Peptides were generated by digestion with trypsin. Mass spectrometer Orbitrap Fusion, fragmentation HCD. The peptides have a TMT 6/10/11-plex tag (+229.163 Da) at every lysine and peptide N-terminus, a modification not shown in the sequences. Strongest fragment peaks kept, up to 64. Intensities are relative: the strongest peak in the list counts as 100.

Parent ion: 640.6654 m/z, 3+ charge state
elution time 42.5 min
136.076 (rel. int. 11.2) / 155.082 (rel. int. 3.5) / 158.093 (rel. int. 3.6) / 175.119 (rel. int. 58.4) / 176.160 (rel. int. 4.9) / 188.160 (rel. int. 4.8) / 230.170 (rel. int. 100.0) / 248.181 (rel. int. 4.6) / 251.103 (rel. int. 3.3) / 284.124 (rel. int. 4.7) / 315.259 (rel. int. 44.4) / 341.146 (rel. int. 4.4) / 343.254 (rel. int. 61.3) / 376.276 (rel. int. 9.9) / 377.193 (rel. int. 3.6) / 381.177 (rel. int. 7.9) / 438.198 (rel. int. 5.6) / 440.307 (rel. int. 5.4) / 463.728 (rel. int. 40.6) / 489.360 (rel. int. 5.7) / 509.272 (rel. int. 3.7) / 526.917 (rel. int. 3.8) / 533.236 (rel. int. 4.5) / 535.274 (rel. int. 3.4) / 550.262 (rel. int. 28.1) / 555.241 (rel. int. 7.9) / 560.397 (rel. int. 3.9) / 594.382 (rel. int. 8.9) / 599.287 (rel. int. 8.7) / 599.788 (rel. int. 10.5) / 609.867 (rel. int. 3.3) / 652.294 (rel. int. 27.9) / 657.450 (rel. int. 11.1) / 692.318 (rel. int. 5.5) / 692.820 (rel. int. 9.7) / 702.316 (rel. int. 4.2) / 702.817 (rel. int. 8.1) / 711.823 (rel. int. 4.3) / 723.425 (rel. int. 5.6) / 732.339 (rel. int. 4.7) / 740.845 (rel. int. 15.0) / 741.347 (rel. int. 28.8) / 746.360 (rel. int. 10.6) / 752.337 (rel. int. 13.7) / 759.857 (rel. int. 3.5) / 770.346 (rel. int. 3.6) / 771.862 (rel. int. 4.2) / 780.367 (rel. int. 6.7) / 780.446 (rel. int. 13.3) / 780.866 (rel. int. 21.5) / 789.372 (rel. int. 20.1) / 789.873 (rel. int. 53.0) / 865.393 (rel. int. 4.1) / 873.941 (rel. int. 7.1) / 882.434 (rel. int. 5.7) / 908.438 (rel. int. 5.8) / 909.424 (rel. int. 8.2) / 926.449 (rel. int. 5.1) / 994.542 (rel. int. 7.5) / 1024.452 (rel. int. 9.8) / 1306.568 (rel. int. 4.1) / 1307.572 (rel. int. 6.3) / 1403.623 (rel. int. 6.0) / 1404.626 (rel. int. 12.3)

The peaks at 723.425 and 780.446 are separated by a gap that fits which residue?
The peaks are 57.021 apart, matching glycine (G) with residue mass 57.021.

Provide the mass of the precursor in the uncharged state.
With 1.00728 as the proton mass, (m/z − 1.00728) × 3 = 1918.974 Da.

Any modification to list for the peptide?
None to report.

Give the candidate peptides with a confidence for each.
LPPGEGVDYGRPYDR (prob. 99%)

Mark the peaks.
Y immonium at 136.076 | internal PG at 155.082 | y1-NH3+ at 158.093 | y1+ at 175.119 | whole tag at 230.170 | internal PGE at 284.124 | a1+ at 315.259 | internal PGEG at 341.146 | b1+ at 343.254 | internal YGR at 377.193 | internal PPGE at 381.177 | internal PPGEG at 438.198 | b2+ at 440.307 | y7++ at 463.728 | y4-NH3+ at 533.236 | y4+ at 550.262 | internal PGEGVD at 555.241 | b4+ at 594.382 | y10++ at 599.287 | y10++ isotope at 599.788 | y12++ at 692.318 | b5+ at 723.425 | y13++ at 740.845 | y6-NH3+ at 746.360 | y14-H2O++ at 780.367 | b6+ at 780.446 | y14++ at 789.372 | y7-H2O+ at 908.438 | y7-NH3+ at 909.424 | y7+ at 926.449 | b8+ at 994.542 | y8-NH3+ at 1024.452

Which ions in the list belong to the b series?
b1, b2, b4, b5, b6 and b8.

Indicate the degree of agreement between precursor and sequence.
A theoretical m/z of 640.6653 puts the error at +0.2 ppm.

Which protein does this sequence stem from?
No-mechanoreceptor potential A long isoform (nompA, Q9BMD5), residues 490 to 504.

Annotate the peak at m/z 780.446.
m/z 780.446 is b6+: the first 6 residues (LPPGEG), charge 1+.